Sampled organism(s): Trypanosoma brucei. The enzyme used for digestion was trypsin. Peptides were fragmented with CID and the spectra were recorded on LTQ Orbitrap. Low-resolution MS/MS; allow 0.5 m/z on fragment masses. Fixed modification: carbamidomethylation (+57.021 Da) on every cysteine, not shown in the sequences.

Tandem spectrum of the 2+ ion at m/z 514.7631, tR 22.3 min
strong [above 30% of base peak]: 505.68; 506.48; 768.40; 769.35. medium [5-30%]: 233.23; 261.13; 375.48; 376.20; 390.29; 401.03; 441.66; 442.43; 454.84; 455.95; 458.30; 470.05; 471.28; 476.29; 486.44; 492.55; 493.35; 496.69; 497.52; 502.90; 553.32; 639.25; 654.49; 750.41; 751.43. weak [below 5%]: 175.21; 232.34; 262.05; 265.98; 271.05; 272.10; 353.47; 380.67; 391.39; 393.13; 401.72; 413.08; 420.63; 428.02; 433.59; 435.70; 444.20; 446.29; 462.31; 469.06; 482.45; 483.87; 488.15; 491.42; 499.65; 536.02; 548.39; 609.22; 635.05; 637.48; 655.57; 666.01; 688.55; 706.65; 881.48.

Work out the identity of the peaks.
175.21 -> y1, 233.23 -> a2, 261.13 -> b2, 375.48 -> b3, 390.29 -> y3, 391.39 -> y3 isotope, 458.30 -> b4-H2O, 476.29 -> b4, 505.68 -> precursor-H2O^2+, 553.32 -> y4, 639.25 -> b5, 654.49 -> y5, 655.57 -> y5 isotope, 750.41 -> y6-H2O, 751.43 -> y6-NH3, 768.40 -> y6, 769.35 -> y6 isotope, 881.48 -> y7

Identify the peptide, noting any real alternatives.
FLNTYNTR (prob. 0.99)

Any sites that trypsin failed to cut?
No missed cleavages.